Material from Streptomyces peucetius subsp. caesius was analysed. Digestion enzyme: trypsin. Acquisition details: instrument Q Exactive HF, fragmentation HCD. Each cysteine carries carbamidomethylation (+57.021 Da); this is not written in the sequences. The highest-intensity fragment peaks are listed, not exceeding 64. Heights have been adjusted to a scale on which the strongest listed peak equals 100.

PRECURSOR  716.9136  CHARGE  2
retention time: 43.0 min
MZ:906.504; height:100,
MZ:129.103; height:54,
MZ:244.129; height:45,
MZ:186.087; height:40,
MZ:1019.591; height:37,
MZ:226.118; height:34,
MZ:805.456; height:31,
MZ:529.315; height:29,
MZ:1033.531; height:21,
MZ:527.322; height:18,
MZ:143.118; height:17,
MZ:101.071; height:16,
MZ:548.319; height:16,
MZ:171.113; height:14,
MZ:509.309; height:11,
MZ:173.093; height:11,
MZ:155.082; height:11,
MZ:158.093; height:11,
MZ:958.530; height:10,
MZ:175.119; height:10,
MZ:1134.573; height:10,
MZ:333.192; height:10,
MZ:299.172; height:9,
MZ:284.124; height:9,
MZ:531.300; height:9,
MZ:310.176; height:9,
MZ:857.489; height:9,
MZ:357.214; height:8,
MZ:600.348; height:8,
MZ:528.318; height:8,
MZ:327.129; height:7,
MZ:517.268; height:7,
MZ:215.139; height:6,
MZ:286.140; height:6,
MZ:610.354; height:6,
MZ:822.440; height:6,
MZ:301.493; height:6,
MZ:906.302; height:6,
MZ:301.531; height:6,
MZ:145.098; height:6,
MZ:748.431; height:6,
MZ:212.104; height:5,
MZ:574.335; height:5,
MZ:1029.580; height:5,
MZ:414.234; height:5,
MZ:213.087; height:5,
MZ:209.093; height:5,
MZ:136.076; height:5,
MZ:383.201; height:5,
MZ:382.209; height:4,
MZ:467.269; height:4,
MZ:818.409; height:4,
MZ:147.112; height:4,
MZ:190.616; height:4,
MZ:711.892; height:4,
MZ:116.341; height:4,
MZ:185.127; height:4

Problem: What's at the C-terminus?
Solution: Arginine (R)

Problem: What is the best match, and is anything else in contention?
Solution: AVDKITGSLPLYR (confident)

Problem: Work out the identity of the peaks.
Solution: 175.119 (y1) | 548.319 (y4) | 748.431 (y6) | 805.456 (y7) | 906.504 (y8) | 1019.591 (y9) | 171.113 (b2) | 286.140 (b3) | 414.234 (b4) | 527.322 (b5) | 158.093 (y1-NH3) | 531.300 (y4-NH3) | 509.309 (b5-H2O) | 610.354 (b6-H2O) | 143.118 (a2) | 215.139 (int(IT)) | 244.129 (int(DK)) | 357.214 (int(DKI)) | 136.076 (immonium Y)